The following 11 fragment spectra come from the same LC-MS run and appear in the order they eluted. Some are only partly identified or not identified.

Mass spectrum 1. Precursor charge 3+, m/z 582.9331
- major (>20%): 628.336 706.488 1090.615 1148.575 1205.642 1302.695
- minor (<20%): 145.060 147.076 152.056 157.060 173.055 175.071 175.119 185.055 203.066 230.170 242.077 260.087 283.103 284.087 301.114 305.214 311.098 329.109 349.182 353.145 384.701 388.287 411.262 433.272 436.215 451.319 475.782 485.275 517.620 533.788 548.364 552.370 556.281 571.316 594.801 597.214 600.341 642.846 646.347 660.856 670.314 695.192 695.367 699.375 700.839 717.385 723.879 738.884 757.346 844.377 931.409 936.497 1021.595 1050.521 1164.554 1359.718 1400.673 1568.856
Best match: [TMTpro]-QS[Phospho]SGASSSSFSSSR via the M+1 peak
Confidence: weak, 45%
Also possible: [TMTpro]-QSS[Phospho]GASSSSFSSSR via the M+1 peak (weak, 45%)
Too few site-determining ions to place the modification firmly.
Species: Mus musculus
Peak annotations under the best match: 175.119 -> y1 | 349.182 -> y3 | 436.215 -> y4 | 670.314 -> y6 | 757.346 -> y7 | 844.377 -> y8 | 931.409 -> y9 | 433.272 -> b1 | 646.347 -> b4-H3PO4 | 717.385 -> b5-H3PO4 | 305.214 -> whole tag

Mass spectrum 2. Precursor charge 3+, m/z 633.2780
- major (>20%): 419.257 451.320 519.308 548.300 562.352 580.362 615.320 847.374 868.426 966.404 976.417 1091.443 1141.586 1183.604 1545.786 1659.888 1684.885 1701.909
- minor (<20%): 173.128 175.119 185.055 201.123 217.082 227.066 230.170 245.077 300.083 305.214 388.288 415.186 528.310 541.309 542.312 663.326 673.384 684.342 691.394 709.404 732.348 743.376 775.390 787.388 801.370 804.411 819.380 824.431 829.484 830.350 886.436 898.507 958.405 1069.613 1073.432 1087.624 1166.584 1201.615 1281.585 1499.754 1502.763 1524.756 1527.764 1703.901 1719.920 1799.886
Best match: [TMTpro]-NEDS[Phospho]DEDEEK[TMTpro]
Confidence: very strong, 99%
Residues whose order the peaks leave open: S4-E6
Peak annotations: 451.320 -> y1 | 580.362 -> y2 | 709.404 -> y3 | 824.431 -> y4 | 419.257 -> b1 | 548.300 -> b2 | 663.326 -> b3 | 562.352 -> y2-H2O | 691.394 -> y3-H2O | 732.348 -> b4-H3PO4 | 847.374 -> b5-H3PO4 | 976.417 -> b6-H3PO4 | 1091.443 -> b7-H3PO4 | 305.214 -> whole tag

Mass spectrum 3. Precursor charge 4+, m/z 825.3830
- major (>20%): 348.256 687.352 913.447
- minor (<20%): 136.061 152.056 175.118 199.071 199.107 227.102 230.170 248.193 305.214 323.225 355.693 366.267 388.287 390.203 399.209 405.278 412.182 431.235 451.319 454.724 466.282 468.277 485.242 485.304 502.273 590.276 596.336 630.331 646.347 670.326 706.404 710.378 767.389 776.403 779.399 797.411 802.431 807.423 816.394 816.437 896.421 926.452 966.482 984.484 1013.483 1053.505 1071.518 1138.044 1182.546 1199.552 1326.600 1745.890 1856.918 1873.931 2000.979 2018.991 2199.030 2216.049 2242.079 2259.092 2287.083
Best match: [TMTpro]-YQNSESGEK[TMTpro]NEGS[Phospho]ESAPEGQAQQR
Confidence: weak, 55%
Also possible: [TMTpro]-YQNSESGEK[TMTpro]NEGSES[Phospho]APEGQAQQR (weak, 45%)
Too few site-determining ions to place the modification firmly.
Species: Mus musculus
Peak annotations under the best match: 175.118 -> y1 | 431.235 -> y3 | 502.273 -> y4 | 630.331 -> y5 | 687.352 -> y6 | 816.394 -> y7 | 913.447 -> y8 | 984.484 -> y9 | 1071.518 -> y10 | 468.277 -> b1 | 596.336 -> b2 | 710.378 -> b3 | 797.411 -> b4 | 926.452 -> b5 | 1013.483 -> b6 | 1199.552 -> b8 | 1745.890 -> b10 | 966.482 -> b12++ | 485.242 -> y4-NH3 | 670.326 -> y6-NH3 | 896.421 -> y8-NH3 | 1053.505 -> y10-H2O | 1326.600 -> y13-H3PO4 | 1138.044 -> y19-H3PO4++ | 779.399 -> b4-H2O | 807.423 -> b9-H2O++ | 1856.918 -> b11-H2O | 2000.979 -> b13-H3PO4 | 199.107 -> int PE-CO | 227.102 -> int PE | 412.182 -> int PEGQ | 706.404 -> int SGEK[TMTpro] | 305.214 -> whole tag

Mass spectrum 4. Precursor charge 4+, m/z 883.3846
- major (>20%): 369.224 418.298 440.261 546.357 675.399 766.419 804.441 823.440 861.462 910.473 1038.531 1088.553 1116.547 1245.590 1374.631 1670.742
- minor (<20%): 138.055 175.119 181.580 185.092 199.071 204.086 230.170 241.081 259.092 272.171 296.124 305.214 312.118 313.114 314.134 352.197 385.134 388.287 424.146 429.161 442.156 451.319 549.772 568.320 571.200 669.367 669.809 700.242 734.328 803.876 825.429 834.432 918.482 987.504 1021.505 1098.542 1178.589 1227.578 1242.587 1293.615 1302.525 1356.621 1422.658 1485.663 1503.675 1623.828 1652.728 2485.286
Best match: EEEEEEEEGHYPPAPPPYSETDSQASRERR
Confidence: weak, 60%
Also possible: anything else (weak, 40%)
Peak annotations: 175.119 -> y1 | 352.197 -> y5++ | 259.092 -> b2 | 241.081 -> b2-H2O

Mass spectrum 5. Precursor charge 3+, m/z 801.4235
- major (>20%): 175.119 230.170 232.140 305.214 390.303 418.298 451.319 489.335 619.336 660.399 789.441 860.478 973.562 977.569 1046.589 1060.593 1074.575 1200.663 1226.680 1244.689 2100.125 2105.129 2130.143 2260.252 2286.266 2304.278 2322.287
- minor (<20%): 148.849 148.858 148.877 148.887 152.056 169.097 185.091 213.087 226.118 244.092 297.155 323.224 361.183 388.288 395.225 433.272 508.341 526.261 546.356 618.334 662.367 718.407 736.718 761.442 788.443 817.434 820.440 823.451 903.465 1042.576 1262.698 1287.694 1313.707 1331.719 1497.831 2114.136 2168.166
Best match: [TMTpro]-LAGNEALSPTS[Phospho]PSK[TMTpro]EGR
Confidence: strong, 95%
Species: Mus musculus; Residues whose order the peaks leave open: P9-S11, P12-K14
Peak annotations: 175.119 -> y1 | 232.140 -> y2 | 361.183 -> y3 | 977.569 -> y6 | 418.298 -> b1 | 489.335 -> b2 | 546.356 -> b3 | 660.399 -> b4 | 789.441 -> b5 | 860.478 -> b6 | 973.562 -> b7 | 1060.593 -> b8 | 1046.589 -> y7-H3PO4 | 1244.689 -> y9-H3PO4 | 1331.719 -> y10-H3PO4 | 1042.576 -> b8-H2O | 390.303 -> a1 | 761.442 -> a5 | 185.091 -> int SP | 244.092 -> int NE | 305.214 -> whole tag

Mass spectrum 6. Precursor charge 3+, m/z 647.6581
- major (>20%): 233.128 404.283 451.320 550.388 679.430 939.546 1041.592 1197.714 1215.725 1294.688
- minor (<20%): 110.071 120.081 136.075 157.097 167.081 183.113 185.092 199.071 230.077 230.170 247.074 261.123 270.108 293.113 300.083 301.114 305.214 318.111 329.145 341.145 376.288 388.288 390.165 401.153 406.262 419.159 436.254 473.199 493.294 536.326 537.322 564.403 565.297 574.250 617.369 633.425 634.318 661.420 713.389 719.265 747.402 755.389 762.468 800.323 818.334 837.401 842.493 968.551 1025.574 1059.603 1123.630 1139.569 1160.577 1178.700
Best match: MDATANDVPSPYEVK[TMTpro]
Confidence: very strong, 99%
Species: Mus musculus; Residues whose order the peaks leave open: M1-D2, A5-D7, P9-S10
Peak annotations: 451.320 -> y1 | 550.388 -> y2 | 679.430 -> y3 | 842.493 -> y4 | 939.546 -> y5 | 1123.630 -> y7 | 247.074 -> b2 | 318.111 -> b3 | 419.159 -> b4 | 719.265 -> b7 | 818.334 -> b8 | 661.420 -> y3-H2O | 800.323 -> b8-H2O | 301.114 -> int AND | 329.145 -> int NDV | 390.165 -> int PYE | 574.250 -> int PSPYE | 136.075 -> Y immonium | 305.214 -> whole tag

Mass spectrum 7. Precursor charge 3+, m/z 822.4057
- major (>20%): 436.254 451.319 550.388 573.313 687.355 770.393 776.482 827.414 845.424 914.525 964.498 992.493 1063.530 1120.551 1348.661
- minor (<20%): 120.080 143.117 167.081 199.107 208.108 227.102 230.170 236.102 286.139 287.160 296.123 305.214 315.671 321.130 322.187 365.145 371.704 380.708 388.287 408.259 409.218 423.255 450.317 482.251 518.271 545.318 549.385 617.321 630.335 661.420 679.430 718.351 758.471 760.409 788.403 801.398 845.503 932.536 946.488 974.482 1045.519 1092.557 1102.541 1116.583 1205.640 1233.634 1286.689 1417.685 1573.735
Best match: [TMTpro]-MHGGTGFAGIDSSS[Phospho]PEVK[TMTpro]
Confidence: very strong, 99%
Species: Mus musculus; Residues whose order the peaks leave open: S13-S14
Peak annotations: 451.319 -> y1 | 550.388 -> y2 | 679.430 -> y3 | 776.482 -> y4 | 436.254 -> b1 | 573.313 -> b2 | 287.160 -> b2++ | 630.335 -> b3 | 315.671 -> b3++ | 687.355 -> b4 | 788.403 -> b5 | 845.424 -> b6 | 992.493 -> b7 | 1063.530 -> b8 | 1120.551 -> b9 | 1233.634 -> b10 | 617.321 -> b10++ | 1348.661 -> b11 | 718.351 -> b12++ | 661.420 -> y3-H2O | 758.471 -> y4-H2O | 845.503 -> y5-H3PO4 | 423.255 -> y5-H3PO4++ | 932.536 -> y6-H3PO4 | 770.393 -> b5-H2O | 827.414 -> b6-H2O | 974.482 -> b7-H2O | 1045.519 -> b8-H2O | 1102.541 -> b9-H2O | 1417.685 -> b12-H2O | 408.259 -> a1 | 545.318 -> a2 | 760.409 -> a5 | 964.498 -> a7 | 1092.557 -> a9 | 1205.640 -> a10 | 199.107 -> int PE-CO | 227.102 -> int PE | 286.139 -> int GID | 120.080 -> F immonium | 305.214 -> whole tag

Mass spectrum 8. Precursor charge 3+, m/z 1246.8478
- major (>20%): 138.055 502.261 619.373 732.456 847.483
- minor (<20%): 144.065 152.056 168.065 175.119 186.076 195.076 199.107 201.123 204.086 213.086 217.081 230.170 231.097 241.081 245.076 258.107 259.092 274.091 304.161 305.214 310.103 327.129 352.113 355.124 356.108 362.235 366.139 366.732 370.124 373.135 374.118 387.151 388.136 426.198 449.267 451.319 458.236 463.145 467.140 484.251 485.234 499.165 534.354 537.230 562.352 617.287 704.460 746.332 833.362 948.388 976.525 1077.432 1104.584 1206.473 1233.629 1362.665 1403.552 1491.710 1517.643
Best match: [TMTpro]-GSLGIDEQEEEEEEEDIS[Phospho]QEEDSEDPTER via the M+2 peak
Confidence: very strong, 99%
Species: Mus musculus; Residues whose order the peaks leave open: E12-Q19, P26-T27
Peak annotations: 175.119 -> y1 | 304.161 -> y2 | 502.261 -> y4 | 617.287 -> y5 | 746.332 -> y6 | 833.362 -> y7 | 948.388 -> y8 | 1077.432 -> y9 | 1206.473 -> y10 | 362.235 -> b1 | 449.267 -> b2 | 562.352 -> b3 | 619.373 -> b4 | 732.456 -> b5 | 847.483 -> b6 | 976.525 -> b7 | 1104.584 -> b8 | 1233.629 -> b9 | 1362.665 -> b10 | 1491.710 -> b11 | 484.251 -> y4-H2O | 485.234 -> y4-NH3 | 1403.552 -> y12-H3PO4 | 534.354 -> a3 | 704.460 -> a5 | 199.107 -> int PT | 201.123 -> int SL | 213.086 -> int DP | 217.081 -> int SE | 231.097 -> int TE | 241.081 -> int EE-H2O | 245.076 -> int DE | 258.107 -> int EQ | 259.092 -> int EE | 355.124 -> int DEQ-H2O | 356.108 -> int EED-H2O | 370.124 -> int EEE-H2O | 373.135 -> int DEQ | 374.118 -> int EED | 387.151 -> int EQE | 388.136 -> int EEE | 305.214 -> whole tag

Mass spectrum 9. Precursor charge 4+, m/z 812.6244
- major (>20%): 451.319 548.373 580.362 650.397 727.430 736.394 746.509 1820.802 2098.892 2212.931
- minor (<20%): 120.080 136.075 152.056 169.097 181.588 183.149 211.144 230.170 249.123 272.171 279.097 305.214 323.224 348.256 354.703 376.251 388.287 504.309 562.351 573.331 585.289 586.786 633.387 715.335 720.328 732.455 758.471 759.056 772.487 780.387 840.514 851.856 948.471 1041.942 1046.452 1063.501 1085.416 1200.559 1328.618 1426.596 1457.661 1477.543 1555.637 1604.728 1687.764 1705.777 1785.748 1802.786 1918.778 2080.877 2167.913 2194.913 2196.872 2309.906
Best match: [TMTpro]-AQSYPDN[Deamidated]HQEFT[Phospho]DYDNPIFEK[TMTpro]
Confidence: moderate, 70%
Also possible: [TMTpro]-AQSYPDNHQ[Deamidated]EFT[Phospho]DYDNPIFEK[TMTpro] (very weak, 20%)
Species: Mus musculus
Peak annotations under the best match: 451.319 -> y1 | 580.362 -> y2 | 727.430 -> y3 | 840.514 -> y4 | 376.251 -> b1 | 504.309 -> b2 | 1918.778 -> b13 | 2196.872 -> b15 | 562.351 -> y2-H2O | 573.331 -> b3-H2O | 736.394 -> b4-H2O | 948.471 -> b6-H2O | 1063.501 -> b7-H2O | 1200.559 -> b8-H2O | 1328.618 -> b9-H2O | 1457.661 -> b10-H2O | 1604.728 -> b11-H2O | 1705.777 -> b12-H3PO4 | 1785.748 -> b12-H2O | 1820.802 -> b13-H3PO4 | 2098.892 -> b15-H3PO4 | 2212.931 -> b16-H3PO4 | 348.256 -> a1 | 183.149 -> int PI-CO | 211.144 -> int PI | 279.097 -> int DY | 120.080 -> F immonium | 136.075 -> Y immonium | 305.214 -> whole tag

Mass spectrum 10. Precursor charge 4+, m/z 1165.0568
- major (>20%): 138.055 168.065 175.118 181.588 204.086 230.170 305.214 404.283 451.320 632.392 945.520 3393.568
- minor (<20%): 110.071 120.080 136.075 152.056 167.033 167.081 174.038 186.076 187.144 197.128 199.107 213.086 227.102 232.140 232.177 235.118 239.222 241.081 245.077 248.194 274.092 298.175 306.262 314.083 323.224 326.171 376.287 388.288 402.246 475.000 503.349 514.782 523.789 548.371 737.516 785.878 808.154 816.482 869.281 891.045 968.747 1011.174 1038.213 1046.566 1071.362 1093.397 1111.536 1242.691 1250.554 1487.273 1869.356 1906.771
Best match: [TMTpro]-VVEPSETLTIVSETPTEVHPEPSPSTM[Oxidation]DFPES[Phospho]STTDVQR via the M+1 peak
Confidence: very weak, 10%
Also possible: [TMTpro]-VVEPSETLTIVSETPTEVHPEPSPSTM[Oxidation]DFPESS[Phospho]TTDVQR via the M+1 peak (very weak, 10%); [TMTpro]-VVEPSETLTIVSETPTEVHPEPS[Phospho]PSTM[Oxidation]DFPESSTTDVQR via the M+1 peak (very weak, 10%); [TMTpro]-VVEPSETLTIVSETPTEVHPEPSPSTM[Oxidation]DFPESST[Phospho]TDVQR via the M+1 peak (very weak, 5%); anything else (moderate, 65%)
Too few site-determining ions to place the modification firmly.
Peak annotations under the best match: 175.118 -> y1 | 402.246 -> y3 | 404.283 -> b1 | 503.349 -> b2 | 632.392 -> b3 | 816.482 -> b5 | 945.520 -> b6 | 1046.566 -> b7 | 1242.691 -> b9-H2O | 376.287 -> a1 | 326.171 -> int VEP | 110.071 -> H immonium | 120.080 -> F immonium | 305.214 -> whole tag

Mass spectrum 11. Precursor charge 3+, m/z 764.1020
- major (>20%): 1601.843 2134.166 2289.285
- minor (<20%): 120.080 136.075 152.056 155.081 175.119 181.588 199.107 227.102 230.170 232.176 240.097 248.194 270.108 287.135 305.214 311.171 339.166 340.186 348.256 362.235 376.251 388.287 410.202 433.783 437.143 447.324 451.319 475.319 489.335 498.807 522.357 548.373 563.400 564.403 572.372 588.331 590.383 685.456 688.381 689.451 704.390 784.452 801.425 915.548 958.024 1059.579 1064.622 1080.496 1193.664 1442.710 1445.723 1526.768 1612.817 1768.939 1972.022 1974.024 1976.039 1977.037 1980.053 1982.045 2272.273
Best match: no peptide assigned

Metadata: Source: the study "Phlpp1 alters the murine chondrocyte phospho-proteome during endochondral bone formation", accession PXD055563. The sample comes from Mus musculus. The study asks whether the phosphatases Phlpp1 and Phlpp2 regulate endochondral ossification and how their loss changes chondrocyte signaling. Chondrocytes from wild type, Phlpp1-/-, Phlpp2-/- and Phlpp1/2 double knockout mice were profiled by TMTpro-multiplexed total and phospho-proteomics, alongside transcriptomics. Conditions of this sample: material: chondrocytes; extract: phosphopeptide enriched (Fe-NTA); fraction: 11. Proteolytic enzyme: trypsin. Data acquired on Orbitrap Fusion Lumos.